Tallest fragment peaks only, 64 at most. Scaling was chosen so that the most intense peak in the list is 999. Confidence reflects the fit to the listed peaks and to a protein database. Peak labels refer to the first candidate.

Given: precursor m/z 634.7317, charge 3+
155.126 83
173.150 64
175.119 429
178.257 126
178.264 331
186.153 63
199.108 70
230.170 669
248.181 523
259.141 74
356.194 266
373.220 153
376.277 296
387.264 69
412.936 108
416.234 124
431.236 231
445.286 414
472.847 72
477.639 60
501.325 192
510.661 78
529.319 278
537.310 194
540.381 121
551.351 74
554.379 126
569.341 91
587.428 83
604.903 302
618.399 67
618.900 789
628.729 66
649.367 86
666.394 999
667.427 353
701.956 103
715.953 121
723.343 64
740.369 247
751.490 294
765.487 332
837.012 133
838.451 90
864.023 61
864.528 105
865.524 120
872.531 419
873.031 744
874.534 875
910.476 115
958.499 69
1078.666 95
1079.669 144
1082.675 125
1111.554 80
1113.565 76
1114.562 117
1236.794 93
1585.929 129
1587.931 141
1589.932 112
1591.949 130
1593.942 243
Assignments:
175.119 y1 +R
373.220 y3 +PT
569.341 y5 +PV
666.394 y6 +P
958.499 y8 +YE
587.428 b1 +(tmt)-K(tmt)
472.847 b2(2+) +K(tmt)
554.379 b3(2+) +Y
1236.794 b4 +E
618.900 b4(2+)
667.427 b5(2+) +P
715.953 b6(2+) +P
765.487 b7(2+) +V
259.141 y2-NH3
356.194 y3-NH3
649.367 y6-NH3
628.729 precursor-H2O(3+)
230.170 whole tag
Top candidate: (tmt)-K(tmt)K(tmt)YEPPVPTR (99%)
Mods: a TMT 6/10/11-plex tag on the N-terminus, a TMT 6/10/11-plex tag on K1 and a TMT 6/10/11-plex tag on K2
Molecular formula: C80[13C]12H151N18[15N]3O21
Precursor error: +1.3 ppm
Cleavages seen: 8 of 9
Observed mass: 1901.173 Da
Order not shown by the fragments: P8-T9

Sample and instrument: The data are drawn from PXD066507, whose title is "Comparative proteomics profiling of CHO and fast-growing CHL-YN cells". The specimen is from Cricetulus griseus. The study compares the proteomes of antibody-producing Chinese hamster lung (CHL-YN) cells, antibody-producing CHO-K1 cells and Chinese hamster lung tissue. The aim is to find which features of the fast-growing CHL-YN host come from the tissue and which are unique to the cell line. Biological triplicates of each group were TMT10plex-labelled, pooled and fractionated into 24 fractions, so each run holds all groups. Recorded for this sample: tmt channels: CHO-K1-IgG cells, CHL-YN-IgG cells, lung tissue (triplicates); fraction: 24. Protein digestion was performed with trypsin. Spectra were recorded on Orbitrap Fusion Lumos using HCD fragmentation.